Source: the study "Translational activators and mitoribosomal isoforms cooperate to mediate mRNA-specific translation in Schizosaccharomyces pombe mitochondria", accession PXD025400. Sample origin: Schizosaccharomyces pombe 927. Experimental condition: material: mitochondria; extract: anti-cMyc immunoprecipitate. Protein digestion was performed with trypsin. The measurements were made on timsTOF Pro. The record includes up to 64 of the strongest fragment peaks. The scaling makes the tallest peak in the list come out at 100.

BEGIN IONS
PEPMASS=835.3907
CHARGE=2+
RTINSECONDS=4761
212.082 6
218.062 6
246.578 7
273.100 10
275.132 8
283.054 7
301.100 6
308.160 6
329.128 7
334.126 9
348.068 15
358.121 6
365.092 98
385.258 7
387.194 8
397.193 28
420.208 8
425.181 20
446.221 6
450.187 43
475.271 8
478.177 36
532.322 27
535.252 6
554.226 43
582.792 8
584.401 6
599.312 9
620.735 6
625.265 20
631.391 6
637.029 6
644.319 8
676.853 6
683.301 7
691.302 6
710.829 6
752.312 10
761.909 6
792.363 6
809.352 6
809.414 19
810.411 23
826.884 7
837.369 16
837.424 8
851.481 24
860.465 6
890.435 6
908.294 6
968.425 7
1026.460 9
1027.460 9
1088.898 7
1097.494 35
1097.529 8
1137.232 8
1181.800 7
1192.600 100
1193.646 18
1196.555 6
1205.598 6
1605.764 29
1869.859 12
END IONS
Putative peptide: C(cam)GM(ox)LPEDGYVFLPR (99%)
Mods: carbamidomethylation on C1 and oxidation on M3
Molecular formula: C74H112N18O22S2
Precursor error: +1.7 ppm
Bond coverage: 7 of 13
Protein's organism: Schizosaccharomyces pombe
Stretches of unproven order: C1-G2, P5-D7, G8-Y9, L12-R14
What each peak is:
mz,ion
218.062,b2
365.092,b3
385.258,y3
478.177,b4
532.322,y4
631.391,y5
826.884,parent-NH3²⁺
851.481,y7
1192.600,y10